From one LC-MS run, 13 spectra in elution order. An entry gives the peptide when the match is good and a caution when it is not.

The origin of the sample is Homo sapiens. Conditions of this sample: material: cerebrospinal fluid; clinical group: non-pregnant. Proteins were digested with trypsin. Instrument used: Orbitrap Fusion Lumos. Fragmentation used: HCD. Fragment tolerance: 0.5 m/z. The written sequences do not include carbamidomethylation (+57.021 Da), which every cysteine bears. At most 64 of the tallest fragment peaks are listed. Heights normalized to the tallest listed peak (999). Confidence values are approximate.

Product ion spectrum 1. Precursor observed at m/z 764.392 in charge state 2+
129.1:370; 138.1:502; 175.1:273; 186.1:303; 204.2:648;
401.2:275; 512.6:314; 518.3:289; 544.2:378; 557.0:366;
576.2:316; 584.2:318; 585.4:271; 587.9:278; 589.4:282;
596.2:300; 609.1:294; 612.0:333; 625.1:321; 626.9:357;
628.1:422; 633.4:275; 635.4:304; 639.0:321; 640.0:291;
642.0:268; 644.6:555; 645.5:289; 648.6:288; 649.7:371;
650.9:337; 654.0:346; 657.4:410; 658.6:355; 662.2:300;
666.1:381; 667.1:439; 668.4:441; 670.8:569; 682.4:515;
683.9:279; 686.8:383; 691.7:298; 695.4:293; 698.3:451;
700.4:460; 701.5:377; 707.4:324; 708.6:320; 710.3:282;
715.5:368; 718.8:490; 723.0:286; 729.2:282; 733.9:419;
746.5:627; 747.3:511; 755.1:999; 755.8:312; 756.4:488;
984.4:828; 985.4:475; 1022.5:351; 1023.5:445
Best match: KTGEKPNGSVEPER [99%]
Precursor neutral mass: 1526.769 Da | Cleavage: one end was not made by the enzyme | Order not shown by the fragments: G3-E4, P6-E11, P12-E13
Identified fragments: 175.1 y1; 401.2 y3; 544.2 b5; 557.0 y10(2+); 649.7 y12(2+); 700.4 y13(2+); 984.4 y9; 985.4 y9 isotope

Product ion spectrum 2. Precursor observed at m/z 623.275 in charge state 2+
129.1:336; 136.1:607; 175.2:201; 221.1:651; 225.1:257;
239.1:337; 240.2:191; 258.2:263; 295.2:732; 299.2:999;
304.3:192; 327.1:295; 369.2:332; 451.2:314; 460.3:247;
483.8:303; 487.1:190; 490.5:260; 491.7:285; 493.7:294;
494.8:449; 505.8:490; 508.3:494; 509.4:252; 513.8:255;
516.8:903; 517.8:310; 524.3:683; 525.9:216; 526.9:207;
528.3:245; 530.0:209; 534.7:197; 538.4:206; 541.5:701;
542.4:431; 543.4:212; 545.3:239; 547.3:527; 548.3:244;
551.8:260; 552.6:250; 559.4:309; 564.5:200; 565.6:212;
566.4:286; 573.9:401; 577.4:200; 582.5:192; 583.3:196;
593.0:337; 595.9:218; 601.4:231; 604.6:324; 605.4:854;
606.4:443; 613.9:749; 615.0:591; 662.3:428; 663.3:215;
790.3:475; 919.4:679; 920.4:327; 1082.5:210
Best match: YYEKDQ[Deamidated]NER [60%]; or YYEKDQN[Deamidated]ER [40%]
Precursor neutral mass: 1244.535 Da
Identified fragments, assuming the first: 175.2 y1; 299.2 a2; 304.3 y2; 327.1 b2; 460.3 y7(2+); 547.3 y4; 548.3 y4 isotope; 662.3 y5; 663.3 y5 isotope; 790.3 y6; 919.4 y7; 920.4 y7 isotope; 1082.5 y8

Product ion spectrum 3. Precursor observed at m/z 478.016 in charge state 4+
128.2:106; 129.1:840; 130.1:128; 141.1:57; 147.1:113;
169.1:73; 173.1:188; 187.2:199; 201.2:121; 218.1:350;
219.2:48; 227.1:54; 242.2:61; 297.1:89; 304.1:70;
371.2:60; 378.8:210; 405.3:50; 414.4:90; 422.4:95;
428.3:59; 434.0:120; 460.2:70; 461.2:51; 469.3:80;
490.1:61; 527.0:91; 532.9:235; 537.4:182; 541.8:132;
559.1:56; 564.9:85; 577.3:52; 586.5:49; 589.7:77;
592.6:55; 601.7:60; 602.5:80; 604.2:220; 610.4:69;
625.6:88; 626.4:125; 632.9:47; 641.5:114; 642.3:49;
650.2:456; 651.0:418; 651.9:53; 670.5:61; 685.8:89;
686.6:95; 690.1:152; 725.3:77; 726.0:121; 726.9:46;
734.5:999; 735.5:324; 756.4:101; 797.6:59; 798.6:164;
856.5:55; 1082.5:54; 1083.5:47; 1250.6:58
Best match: VTIKPAPETEKRPQ[Deamidated]DAK [85%]
Precursor neutral mass: 1908.035 Da | Order not shown by the fragments: K11-D15
Identified fragments: 129.1 y1-H2O; 147.1 y1; 173.1 a2; 201.2 b2; 218.1 y2; 414.4 a4; 422.4 y7(2+); 434.0 y11(3+); 460.2 b9-H2O(2+); 469.3 b9(2+); 490.1 y13(3+); 532.9 y14(3+); 537.4 y9(2+); 601.7 y10(2+); 604.2 y16(3+); 610.4 b6; 641.5 y11-H2O(2+); 650.2 y11(2+); 685.8 y12(2+); 734.5 y13(2+); 798.6 y14(2+)

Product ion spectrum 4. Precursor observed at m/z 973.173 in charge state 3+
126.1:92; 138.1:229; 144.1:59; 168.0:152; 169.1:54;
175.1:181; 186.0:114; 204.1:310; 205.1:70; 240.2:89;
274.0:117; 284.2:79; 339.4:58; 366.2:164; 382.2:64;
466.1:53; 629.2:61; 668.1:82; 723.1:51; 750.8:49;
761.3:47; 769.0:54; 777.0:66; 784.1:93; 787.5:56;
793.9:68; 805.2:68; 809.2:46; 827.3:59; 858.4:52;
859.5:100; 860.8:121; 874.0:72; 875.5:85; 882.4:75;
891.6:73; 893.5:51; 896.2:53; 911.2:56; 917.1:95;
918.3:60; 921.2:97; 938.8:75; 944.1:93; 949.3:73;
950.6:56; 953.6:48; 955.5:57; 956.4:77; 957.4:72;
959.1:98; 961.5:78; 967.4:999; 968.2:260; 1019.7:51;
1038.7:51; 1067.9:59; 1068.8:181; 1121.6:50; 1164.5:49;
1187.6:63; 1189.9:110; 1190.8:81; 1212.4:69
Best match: APAVAEENPKESKPQAGTARPQDVNRR isolated at M+1 [65%]; or APAVAEENPKESKPQ[Deamidated]AGTARPQDVNRR [10%]; or APAVAEENPKESKPQAGTARPQ[Deamidated]DVNRR [5%]; or APAVAEENPKESKPQAGTAR[Deamidated]PQDVNRR [5%]
Precursor neutral mass: 2916.497 Da (M+1 peak)
Identified fragments, assuming the first: 175.1 y1; 240.2 b3; 339.4 b4; 668.1 b7 or b13-NH3(2+); 787.5 y6; 917.1 y25(3+); 955.5 y17(2+); 1019.7 y18(2+); 1189.9 y21(2+)

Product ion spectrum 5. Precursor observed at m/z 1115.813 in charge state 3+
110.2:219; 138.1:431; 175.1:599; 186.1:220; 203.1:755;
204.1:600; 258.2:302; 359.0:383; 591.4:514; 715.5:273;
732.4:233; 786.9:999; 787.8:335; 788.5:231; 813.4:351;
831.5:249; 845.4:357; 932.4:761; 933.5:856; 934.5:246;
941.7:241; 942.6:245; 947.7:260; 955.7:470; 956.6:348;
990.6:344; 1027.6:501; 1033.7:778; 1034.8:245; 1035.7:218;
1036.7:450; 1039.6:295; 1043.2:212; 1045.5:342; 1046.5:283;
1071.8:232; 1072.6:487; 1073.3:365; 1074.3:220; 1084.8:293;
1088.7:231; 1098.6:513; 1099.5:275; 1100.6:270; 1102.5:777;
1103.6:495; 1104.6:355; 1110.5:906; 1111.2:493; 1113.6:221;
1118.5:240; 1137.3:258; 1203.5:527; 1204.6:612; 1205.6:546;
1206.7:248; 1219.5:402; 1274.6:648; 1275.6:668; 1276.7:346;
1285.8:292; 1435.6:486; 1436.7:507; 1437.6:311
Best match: MVQEQCCHSQ[Deamidated]LEELHCATGISLANEQ[Deamidated]DR [45%]; or MVQEQCCHSQ[Deamidated]LEELHCATGISLAN[Deamidated]EQDR [20%]; or MVQEQ[Deamidated]CCHSQ[Deamidated]LEELHCATGISLANEQDR [10%]
Precursor neutral mass: 3344.417 Da
Identified fragments, assuming the first: 110.2 Imm-H; 175.1 y1; 203.1 a2; 359.0 b3; 786.9 y14(2+); 933.5 y8; 934.5 y8 isotope; 955.7 b15(2+); 1046.5 y9; 1071.8 b17(2+); 1073.3 b8; 1074.3 b8 isotope; 1137.3 y20(2+); 1204.6 y11; 1275.6 y12; 1276.7 y12 isotope; 1285.8 y22(2+); 1435.6 y13; 1436.7 y13 isotope

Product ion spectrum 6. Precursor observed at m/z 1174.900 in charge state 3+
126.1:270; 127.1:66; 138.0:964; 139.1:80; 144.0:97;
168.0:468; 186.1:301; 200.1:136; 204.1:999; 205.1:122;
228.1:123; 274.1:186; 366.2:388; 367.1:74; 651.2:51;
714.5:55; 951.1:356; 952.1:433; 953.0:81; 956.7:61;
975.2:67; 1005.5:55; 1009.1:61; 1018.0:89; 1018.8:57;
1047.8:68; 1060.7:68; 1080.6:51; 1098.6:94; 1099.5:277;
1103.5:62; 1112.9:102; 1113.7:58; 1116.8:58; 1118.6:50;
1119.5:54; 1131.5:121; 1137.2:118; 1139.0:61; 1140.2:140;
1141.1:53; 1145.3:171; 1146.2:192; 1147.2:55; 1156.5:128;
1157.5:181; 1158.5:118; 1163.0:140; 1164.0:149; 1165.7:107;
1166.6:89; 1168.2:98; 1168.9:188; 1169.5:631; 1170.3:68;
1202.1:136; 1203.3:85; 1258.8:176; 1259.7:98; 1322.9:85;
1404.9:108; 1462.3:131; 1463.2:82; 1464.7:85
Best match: NLNEKDYELLCLDGTRKPVEEYAN[Deamidated]CHLAR isolated at M+1 [90%]
Precursor neutral mass: 3521.678 Da (M+1 peak) | Order not shown by the fragments: N1-L2, N3-E4, C11-L12, G14-P18, V19-E21, Y22-R29
Identified fragments: 200.1 a2; 228.1 b2; 714.5 b6; 951.1 y16(2+); 975.2 y24(3+); 1005.5 y8; 1009.1 y17(2+); 1018.0 y25(3+); 1080.6 b18(2+); 1119.5 b9; 1145.3 y19(2+); 1168.9 precursor-H2O(3+); 1202.1 y20(2+); 1258.8 y21(2+); 1322.9 y22(2+); 1404.9 y23(2+); 1462.3 y24(2+)

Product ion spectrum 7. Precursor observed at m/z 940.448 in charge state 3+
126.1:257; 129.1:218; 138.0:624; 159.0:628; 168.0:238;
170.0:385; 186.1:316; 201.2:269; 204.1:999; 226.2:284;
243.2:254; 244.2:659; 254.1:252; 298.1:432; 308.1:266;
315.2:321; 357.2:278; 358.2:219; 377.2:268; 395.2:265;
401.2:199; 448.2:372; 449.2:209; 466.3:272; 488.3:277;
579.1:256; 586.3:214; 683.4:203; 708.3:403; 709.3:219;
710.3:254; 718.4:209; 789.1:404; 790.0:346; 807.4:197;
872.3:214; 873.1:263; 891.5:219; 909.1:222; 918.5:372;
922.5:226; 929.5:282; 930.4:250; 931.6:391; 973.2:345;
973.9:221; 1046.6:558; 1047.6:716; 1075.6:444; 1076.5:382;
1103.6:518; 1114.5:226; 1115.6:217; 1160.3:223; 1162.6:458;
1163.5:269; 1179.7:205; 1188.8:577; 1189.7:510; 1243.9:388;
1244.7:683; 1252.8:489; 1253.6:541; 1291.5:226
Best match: WQQGNIFSCSVMHEALHNRFTQK isolated at M+1 [40%]; or WQQGNIFSCSVMHEALHNRFTQ[Deamidated]K [35%]; or WQQGNIFSCSVMHEALHN[Deamidated]RFTQK [10%]
Precursor neutral mass: 2818.322 Da (M+1 peak)
Identified fragments, assuming the first: 129.1 y1-H2O; 159.0 Imm-W; 315.2 b2; 586.3 a5; 710.3 b6-NH3; 929.5 y15(2+); 973.2 y16(2+); 1046.6 y17(2+); 1114.5 y9; 1160.3 y19(2+); 1179.7 y20-H2O(2+); 1188.8 y20(2+); 1252.8 y21(2+)

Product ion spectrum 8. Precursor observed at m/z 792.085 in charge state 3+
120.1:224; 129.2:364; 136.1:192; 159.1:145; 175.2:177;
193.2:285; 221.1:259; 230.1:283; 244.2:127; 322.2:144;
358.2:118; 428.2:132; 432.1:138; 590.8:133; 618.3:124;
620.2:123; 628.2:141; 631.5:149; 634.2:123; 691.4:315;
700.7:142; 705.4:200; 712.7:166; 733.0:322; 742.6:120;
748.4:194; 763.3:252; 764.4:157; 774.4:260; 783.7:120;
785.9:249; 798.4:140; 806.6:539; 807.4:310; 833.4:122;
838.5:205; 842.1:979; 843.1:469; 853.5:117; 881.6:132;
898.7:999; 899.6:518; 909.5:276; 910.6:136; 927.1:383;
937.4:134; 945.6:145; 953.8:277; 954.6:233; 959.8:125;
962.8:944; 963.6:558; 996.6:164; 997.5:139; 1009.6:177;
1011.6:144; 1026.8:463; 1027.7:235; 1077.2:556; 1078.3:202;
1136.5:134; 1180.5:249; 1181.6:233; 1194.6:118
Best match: GYTQQ[Deamidated]LAFRQPSSAFAAFVKR [50%]; or GYTQQLAFRQPSSAFAAFVKR isolated at M+1 [30%]; or GYTQ[Deamidated]QLAFRQPSSAFAAFVKR [10%]; or GYTQQLAFRQ[Deamidated]PSSAFAAFVKR [5%]
Precursor neutral mass: 2373.233 Da
Identified fragments, assuming the first: 120.1 Imm-F; 136.1 Imm-Y; 175.2 y1; 221.1 b2; 322.2 b3; 590.8 y11(2+); 691.4 y6; 733.0 y13(2+); 763.3 b7; 764.4 b7 isotope; 806.6 y14(2+); 838.5 y7; 842.1 y15(2+); 898.7 y16(2+); 909.5 y8; 910.6 y8 isotope; 962.8 y17(2+); 996.6 y9; 1026.8 y18(2+); 1180.5 y11; 1181.6 y11 isotope; 1194.6 b10

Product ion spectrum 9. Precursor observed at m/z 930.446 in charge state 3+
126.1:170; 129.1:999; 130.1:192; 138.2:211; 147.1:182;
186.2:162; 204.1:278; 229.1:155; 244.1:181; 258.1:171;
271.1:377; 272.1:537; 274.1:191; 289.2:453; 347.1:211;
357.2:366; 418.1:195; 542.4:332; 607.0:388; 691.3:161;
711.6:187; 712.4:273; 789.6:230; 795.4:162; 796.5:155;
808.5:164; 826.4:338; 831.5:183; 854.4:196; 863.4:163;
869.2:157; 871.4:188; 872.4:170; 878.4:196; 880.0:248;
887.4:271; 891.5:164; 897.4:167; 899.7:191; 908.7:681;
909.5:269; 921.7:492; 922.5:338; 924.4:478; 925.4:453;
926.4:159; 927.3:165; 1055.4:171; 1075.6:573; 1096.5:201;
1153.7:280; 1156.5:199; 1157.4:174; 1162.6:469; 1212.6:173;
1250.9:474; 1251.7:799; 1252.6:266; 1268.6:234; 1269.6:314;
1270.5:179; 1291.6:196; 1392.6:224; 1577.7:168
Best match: CKPVNTFVHEPLVDVQ[Deamidated]NVCFQ[Deamidated]EK [70%]; or CKPVNTFVHEPLVDVQN[Deamidated]VCFQ[Deamidated]EK [20%]
Precursor neutral mass: 2788.316 Da
Identified fragments, assuming the first: 129.1 y1-H2O; 147.1 y1; 258.1 y2-H2O; 271.1 b2-H2O; 272.1 b2-NH3; 289.2 b2; 542.4 b9(2+); 607.0 b10(2+); 712.4 y5; 789.6 y13(2+); 1096.5 y18(2+); 1153.7 y9; 1212.6 b10; 1250.9 y21(2+); 1268.6 y10; 1291.6 b11-H2O; 1577.7 y13

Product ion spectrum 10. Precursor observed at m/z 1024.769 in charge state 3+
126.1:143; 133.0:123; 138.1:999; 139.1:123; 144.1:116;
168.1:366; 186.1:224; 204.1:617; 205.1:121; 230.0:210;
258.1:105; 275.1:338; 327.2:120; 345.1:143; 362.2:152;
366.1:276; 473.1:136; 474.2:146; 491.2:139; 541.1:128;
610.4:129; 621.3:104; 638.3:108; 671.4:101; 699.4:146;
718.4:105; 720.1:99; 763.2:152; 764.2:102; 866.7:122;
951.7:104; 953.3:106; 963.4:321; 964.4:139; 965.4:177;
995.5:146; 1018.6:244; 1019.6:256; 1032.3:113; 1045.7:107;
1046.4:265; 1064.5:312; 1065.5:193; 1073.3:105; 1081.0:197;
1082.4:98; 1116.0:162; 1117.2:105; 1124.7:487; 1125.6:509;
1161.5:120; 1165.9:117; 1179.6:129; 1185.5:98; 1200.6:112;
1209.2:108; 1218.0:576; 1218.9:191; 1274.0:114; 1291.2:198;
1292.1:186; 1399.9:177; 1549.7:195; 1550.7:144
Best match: CNSEFWSATSGSHAPASDDTPEFCAALR isolated at M+1 [90%]
Precursor neutral mass: 3071.285 Da (M+1 peak) | Order not shown by the fragments: C1-N2, T9-S10, G11-A14, P15-D18, P21-R28
Identified fragments: 133.0 a1; 138.1 b2(2+); 258.1 b2-NH3; 275.1 b2; 345.1 b3-NH3; 362.2 b3; 474.2 b4-NH3; 491.2 b4; 621.3 b5-NH3; 638.3 b5; 951.7 y18(2+); 963.4 y8; 1018.6 precursor-H2O(3+); 1045.7 y20(2+); 1064.5 y9; 1065.5 y9 isotope; 1081.0 y21(2+); 1124.7 y22(2+); 1161.5 y10-H2O; 1179.6 y10; 1218.0 y23(2+); 1291.2 y24(2+); 1549.7 y14; 1550.7 y14 isotope

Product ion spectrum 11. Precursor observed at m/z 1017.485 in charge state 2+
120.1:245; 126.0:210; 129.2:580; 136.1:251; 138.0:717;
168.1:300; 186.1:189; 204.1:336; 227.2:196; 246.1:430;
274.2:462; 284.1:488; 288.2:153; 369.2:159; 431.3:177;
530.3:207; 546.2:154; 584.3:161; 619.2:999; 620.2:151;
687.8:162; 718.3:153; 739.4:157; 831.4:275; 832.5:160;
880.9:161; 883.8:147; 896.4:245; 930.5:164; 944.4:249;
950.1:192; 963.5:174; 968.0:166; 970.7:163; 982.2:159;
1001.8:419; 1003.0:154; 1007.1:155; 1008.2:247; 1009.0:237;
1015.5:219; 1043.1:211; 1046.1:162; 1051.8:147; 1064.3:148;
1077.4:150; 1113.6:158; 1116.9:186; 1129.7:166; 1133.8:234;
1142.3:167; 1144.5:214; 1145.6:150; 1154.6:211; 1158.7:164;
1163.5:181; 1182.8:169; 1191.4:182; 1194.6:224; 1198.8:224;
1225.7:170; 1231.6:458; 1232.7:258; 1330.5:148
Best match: unassigned
Precursor neutral mass: 2032.955 Da

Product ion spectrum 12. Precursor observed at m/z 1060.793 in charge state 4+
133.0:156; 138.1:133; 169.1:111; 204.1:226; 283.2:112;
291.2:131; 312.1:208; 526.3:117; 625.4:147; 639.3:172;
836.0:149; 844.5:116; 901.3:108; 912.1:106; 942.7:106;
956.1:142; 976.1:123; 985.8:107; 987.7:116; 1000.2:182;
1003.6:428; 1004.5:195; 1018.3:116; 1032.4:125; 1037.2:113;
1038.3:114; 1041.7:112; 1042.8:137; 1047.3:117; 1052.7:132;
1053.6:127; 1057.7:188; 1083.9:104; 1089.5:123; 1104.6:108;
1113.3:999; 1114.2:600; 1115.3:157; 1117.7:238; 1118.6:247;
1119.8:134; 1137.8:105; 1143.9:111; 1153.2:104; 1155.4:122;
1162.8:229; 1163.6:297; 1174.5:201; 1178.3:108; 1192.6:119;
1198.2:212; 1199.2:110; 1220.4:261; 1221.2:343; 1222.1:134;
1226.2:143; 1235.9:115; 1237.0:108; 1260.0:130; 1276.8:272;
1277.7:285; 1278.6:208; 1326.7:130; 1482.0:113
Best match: GPDGELHANLLCPVDVLDVPEGTLPDKQSTEQAIQLLEK isolated at M+1 [75%]
Precursor neutral mass: 4239.143 Da (M+1 peak)
Identified fragments: 639.3 b12(2+); 844.5 b16(2+); 901.3 b17(2+); 942.7 y8; 956.1 y26(3+); 1041.7 y28(3+); 1113.3 y20(2+); 1117.7 b11; 1155.4 y31(3+); 1162.8 y21(2+); 1220.4 y22(2+); 1260.0 y11; 1276.8 y23(2+); 1277.7 b12; 1278.6 b12 isotope; 1326.7 y24(2+); 1482.0 y27(2+) or b28-H2O(2+)

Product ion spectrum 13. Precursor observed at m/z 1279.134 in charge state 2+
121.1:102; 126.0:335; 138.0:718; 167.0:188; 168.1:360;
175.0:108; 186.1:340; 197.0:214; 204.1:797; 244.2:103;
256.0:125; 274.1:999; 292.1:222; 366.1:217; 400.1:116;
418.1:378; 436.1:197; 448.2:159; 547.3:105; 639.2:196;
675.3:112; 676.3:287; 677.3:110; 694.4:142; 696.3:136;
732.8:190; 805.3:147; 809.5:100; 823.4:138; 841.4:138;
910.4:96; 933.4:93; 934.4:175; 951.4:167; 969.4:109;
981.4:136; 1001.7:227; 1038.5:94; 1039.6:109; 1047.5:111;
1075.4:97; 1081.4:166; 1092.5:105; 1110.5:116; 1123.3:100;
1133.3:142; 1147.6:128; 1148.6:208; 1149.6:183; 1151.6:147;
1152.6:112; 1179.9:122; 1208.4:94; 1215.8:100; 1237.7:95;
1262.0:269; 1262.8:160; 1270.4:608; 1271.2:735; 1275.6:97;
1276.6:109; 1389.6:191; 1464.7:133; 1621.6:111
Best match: QALN[Deamidated]EHFQSILQTLEEQVSGER [60%]; or QALNEHFQSILQTLEEQ[Deamidated]VSGER [25%]; or Q[Deamidated]ALNEHFQSILQTLEEQVSGER [5%]
Precursor neutral mass: 2556.253 Da
Identified fragments, assuming the first: 175.0 y1; 400.1 a4; 448.2 y4; 547.3 y5; 675.3 y6; 676.3 b6-H2O; 694.4 b6; 823.4 b7-H2O; 841.4 b7; 933.4 y8; 951.4 b8-H2O; 969.4 b8; 1038.5 b9-H2O; 1039.6 b9-NH3; 1123.3 y19(2+); 1147.6 y10; 1151.6 b10-H2O; 1179.9 y20(2+); 1270.4 precursor-H2O(2+); 1275.6 y11